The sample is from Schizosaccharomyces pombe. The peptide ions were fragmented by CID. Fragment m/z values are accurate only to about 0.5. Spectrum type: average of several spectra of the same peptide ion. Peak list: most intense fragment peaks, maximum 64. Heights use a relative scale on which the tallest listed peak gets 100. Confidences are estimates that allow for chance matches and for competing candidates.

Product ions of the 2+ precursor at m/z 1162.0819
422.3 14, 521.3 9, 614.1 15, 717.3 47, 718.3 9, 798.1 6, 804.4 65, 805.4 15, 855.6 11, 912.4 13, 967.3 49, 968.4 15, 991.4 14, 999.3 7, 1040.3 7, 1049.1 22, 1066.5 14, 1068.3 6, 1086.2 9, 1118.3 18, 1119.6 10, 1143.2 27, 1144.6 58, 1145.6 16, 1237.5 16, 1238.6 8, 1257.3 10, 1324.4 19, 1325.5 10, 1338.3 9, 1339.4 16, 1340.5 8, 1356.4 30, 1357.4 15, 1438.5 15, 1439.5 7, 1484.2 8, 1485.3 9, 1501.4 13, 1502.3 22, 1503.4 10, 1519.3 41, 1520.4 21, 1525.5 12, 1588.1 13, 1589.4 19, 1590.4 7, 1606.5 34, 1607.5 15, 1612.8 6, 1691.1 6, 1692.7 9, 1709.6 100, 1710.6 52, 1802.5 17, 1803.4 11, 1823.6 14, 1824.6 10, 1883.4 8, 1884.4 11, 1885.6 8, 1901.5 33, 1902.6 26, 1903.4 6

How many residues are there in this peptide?
It has 22 residues.

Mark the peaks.
y4 = 521.3 | y6 +PV = 717.3 | y7 +S = 804.4 | y8 +Y = 967.3 | y9 +V = 1066.5 | y11 +GN = 1237.5 | y12 +S = 1324.4 | y13 +N = 1438.5 | y14 +S = 1525.5 | y15 +S = 1612.8 | y16 +P = 1709.6 | y16++ = 855.6 | y17 +N = 1823.6 | y17++ = 912.4 | y19++ +SA = 991.4 | b6 = 614.1 | b8 +PS = 798.1 | b10 +SN = 999.3 | b11 +S = 1086.2 | b12 +G = 1143.2 | b13 +N = 1257.3 | b14 +V = 1356.4 | b15 +Y = 1519.3 | b16 +S = 1606.5 | b18 +PV = 1802.5 | b19 +V = 1901.5 | y16-NH3 = 1692.7 | b11-H2O = 1068.3 | b14-H2O = 1338.3 | b14-NH3 = 1339.4 | b15-H2O = 1501.4 | b16-NH3 = 1589.4 | y6 iso1 = 718.3 | y7 iso1 = 805.4 | y8 iso1 = 968.4 | y11 iso1 = 1238.6 | y12 iso1 = 1325.5 | b14-NH3 iso1 = 1340.5 | b14 iso1 = 1357.4 | y13 iso1 = 1439.5 | b15 iso1 = 1520.4 | b16-NH3 iso1 = 1590.4 | b16 iso1 = 1607.5 | y16 iso1 = 1710.6 | b18 iso1 = 1803.4 | y17 iso1 = 1824.6 | b19 iso1 = 1902.6

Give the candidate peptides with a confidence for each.
1. LIDSANPSSNSGNVYSPVVFQK (firm, 99%)

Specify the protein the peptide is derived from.
Uncharacterized but2-like protein C27D7.09c (SPAC27D7.09c, O42663), residues 239 to 260.

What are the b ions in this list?
b6, b8, b10, b11, b12, b13, b14, b15, b16, b18 and b19.

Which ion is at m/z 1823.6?
At m/z 1823.6: y17, corresponding to the last 17 residues (NPSSNSGNVYSPVVFQK), charge 1+.